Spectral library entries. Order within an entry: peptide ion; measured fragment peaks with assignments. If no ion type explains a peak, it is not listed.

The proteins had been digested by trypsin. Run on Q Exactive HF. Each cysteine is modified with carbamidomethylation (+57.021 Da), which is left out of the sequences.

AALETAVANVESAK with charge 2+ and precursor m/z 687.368
mz:102.0552 ab:17 imm(E)
mz:115.0869 ab:19 a2
mz:129.1021 ab:100 y1-H2O
mz:130.0862 ab:19 y1-NH3
mz:143.0813 ab:61 b2
mz:147.1127 ab:68 y1
mz:201.1231 ab:14 y2-NH3
mz:256.1651 ab:48 b3
mz:285.1542 ab:21 internal-VAN
mz:305.1820 ab:54 y3
mz:434.2233 ab:21 y4
mz:539.2778 ab:19 b6-H2O
mz:647.3359 ab:24 y6
mz:718.3750 ab:88 y7
mz:817.4337 ab:69 y8
mz:888.4736 ab:59 y9
mz:989.5223 ab:70 y10
Confidence: very high, 99%

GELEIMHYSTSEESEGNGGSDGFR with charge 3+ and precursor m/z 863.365
mz:187.0708 ab:40 b2
mz:300.1534 ab:19 b3
mz:379.2076 ab:93 y3
mz:382.1879 ab:9 internal-IMH
mz:429.1995 ab:13 b4
mz:432.1717 ab:14 internal-MHY
mz:581.2648 ab:16 y5
mz:638.2871 ab:24 y6
mz:677.2968 ab:9 y7-H2O
mz:695.3090 ab:65 y7
mz:792.3234 ab:10 y8-NH3
mz:809.3506 ab:30 y8
mz:849.3472 ab:29 y9-NH3
mz:866.3726 ab:100 y9
mz:973.4401 ab:20 b8
mz:995.4134 ab:26 y10
mz:1060.4692 ab:18 b9
mz:1065.4238 ab:12 y11-NH3
mz:1082.4456 ab:39 y11
mz:1211.4858 ab:12 y12
mz:1377.6034 ab:10 b12
Confidence: very high, 99%

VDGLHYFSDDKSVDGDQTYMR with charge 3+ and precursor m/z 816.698
mz:171.1123 ab:7 internal-GL
mz:175.1186 ab:28 y1
mz:187.1072 ab:11 a2
mz:215.1027 ab:13 b2
mz:244.1285 ab:12 a3
mz:272.1234 ab:32 b3
mz:273.1339 ab:18 internal-HY-CO
mz:301.1281 ab:19 internal-HY
mz:306.1587 ab:7 y2
mz:308.1716 ab:14 internal-GLH
mz:311.1363 ab:6 internal-YF
mz:423.1988 ab:10 internal-DGLH
mz:469.2217 ab:12 y3
mz:471.2338 ab:7 internal-GLHY
mz:494.2716 ab:27 a5
mz:522.2672 ab:32 b5
mz:570.2692 ab:17 y4
mz:586.2596 ab:9 y10++
mz:657.3345 ab:12 a6
mz:673.8035 ab:7 b12-H2O++
mz:681.3033 ab:12 y5-NH3
mz:682.8127 ab:10 b12++
mz:685.3298 ab:23 b6
mz:698.3279 ab:55 y5
mz:813.3536 ab:10 y6
mz:832.3999 ab:13 b7
mz:870.3741 ab:86 y7
mz:882.3809 ab:10 y15++
mz:963.9113 ab:10 y16++
mz:985.4023 ab:100 y8
mz:1032.4315 ab:8 y17++
mz:1034.4537 ab:14 b9
mz:1084.4692 ab:44 y9
mz:1149.4818 ab:21 b10
mz:1153.4916 ab:8 y10-H2O
mz:1171.5033 ab:66 y10
mz:1299.5966 ab:6 y11
Confidence: very high, 99%

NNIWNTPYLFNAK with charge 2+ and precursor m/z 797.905
mz:120.0808 ab:20 imm(F)
mz:129.1024 ab:11 y1-H2O
mz:130.0864 ab:8 y1-NH3
mz:136.0756 ab:16 imm(Y)
mz:147.1126 ab:12 y1
mz:159.0913 ab:19 imm(W)
mz:199.1074 ab:9 internal-TP
mz:200.1388 ab:6 y2-H2O
mz:201.0980 ab:8 a2
mz:201.1230 ab:6 y2-NH3
mz:211.0829 ab:3 b2-H2O
mz:212.0662 ab:25 b2-NH3
mz:216.0980 ab:6 internal-NT
mz:218.1497 ab:9 y2
mz:229.0929 ab:100 b2
mz:233.1280 ab:4 internal-PY-CO
mz:261.1228 ab:10 internal-PY
mz:262.1183 ab:4 internal-FN
mz:301.1288 ab:4 internal-WN
mz:314.1800 ab:4 a3
mz:315.1649 ab:4 y3-NH3
mz:325.1489 ab:9 b3-NH3
mz:332.1933 ab:14 y3
mz:342.1767 ab:34 b3
mz:402.1762 ab:4 internal-WNT
mz:479.2616 ab:16 y4
mz:521.2736 ab:3 internal-PYLF
mz:528.2547 ab:4 b4
mz:592.3462 ab:10 y5
mz:706.3554 ab:4 internal-PYLFNA
mz:835.4345 ab:4 y7-NH3
mz:852.4605 ab:27 y7
mz:953.5116 ab:7 y8
mz:1067.5500 ab:7 y9
mz:1253.6322 ab:10 y10
Confidence: very high, 99%

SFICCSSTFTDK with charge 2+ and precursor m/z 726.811
mz:120.0808 ab:36 imm(F)
mz:129.1024 ab:13 y1-H2O
mz:130.0863 ab:7 y1-NH3
mz:133.0429 ab:13 imm(C(cam))
mz:147.1124 ab:13 y1
mz:207.1126 ab:100 a2
mz:235.1074 ab:59 b2
mz:246.1254 ab:4 internal-IC-CO
mz:248.0685 ab:3 internal-CS
mz:262.1396 ab:11 y2
mz:274.1217 ab:9 internal-IC
mz:321.0670 ab:8 internal-CC
mz:348.1927 ab:6 b3
mz:363.1875 ab:16 y3
mz:510.2552 ab:15 y4
mz:544.2132 ab:4 y9-H2O++
mz:553.2167 ab:8 y9++
mz:611.3048 ab:10 y5
mz:698.3329 ab:11 y6
mz:785.3658 ab:24 y7
mz:945.3955 ab:27 y8
mz:1087.4174 ab:3 y9-H2O
mz:1088.4034 ab:4 y9-NH3
mz:1105.4260 ab:32 y9
mz:1218.5168 ab:9 y10
Confidence: very high, 99%